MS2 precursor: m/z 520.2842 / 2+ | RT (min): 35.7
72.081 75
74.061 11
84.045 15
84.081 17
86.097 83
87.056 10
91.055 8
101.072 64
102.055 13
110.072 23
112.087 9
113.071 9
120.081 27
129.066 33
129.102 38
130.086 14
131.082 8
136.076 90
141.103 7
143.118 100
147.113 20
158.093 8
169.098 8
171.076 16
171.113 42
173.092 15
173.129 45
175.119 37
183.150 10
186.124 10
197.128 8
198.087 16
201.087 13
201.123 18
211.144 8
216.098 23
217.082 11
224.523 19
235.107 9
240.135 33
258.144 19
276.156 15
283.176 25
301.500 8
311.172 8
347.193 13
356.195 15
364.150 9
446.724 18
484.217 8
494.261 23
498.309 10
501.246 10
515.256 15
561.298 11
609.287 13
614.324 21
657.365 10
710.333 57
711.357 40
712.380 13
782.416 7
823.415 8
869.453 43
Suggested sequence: AVSAPLYYR 99%
Calculated mass: 1038.5498 Da
Taxon: Streptomyces peucetius
Order taken from the database: A1-V2
Peak assignments:
imm V: 72.081
imm L/I: 86.097
imm R-NH3: 112.087
imm Y: 136.076
int(AP-CO): 141.103
a2: 143.118
y1-NH3: 158.093
int(AP): 169.098
b2: 171.113
y1: 175.119
int(PL-CO): 183.150
int(PL): 211.144
b3-H2O: 240.135
b3: 258.144
b4-H2O: 311.172
y5++: 356.195
y3-NH3: 484.217
y3: 501.246
y4: 614.324
y6: 782.416
y7: 869.453
Apparently also in the isolation window: GASLTDFAEK [z=2] - b2 129.066, y1 147.113, b3 216.098, y2 276.156, y3 347.193, y4 494.261, y5 609.287, y6 710.333, y7 823.415

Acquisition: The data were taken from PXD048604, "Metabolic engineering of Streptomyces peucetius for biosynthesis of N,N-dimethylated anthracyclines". Sample from Streptomyces peucetius subsp. caesius. Protease: trypsin. Acquisition details: instrument Q Exactive HF, fragmentation HCD.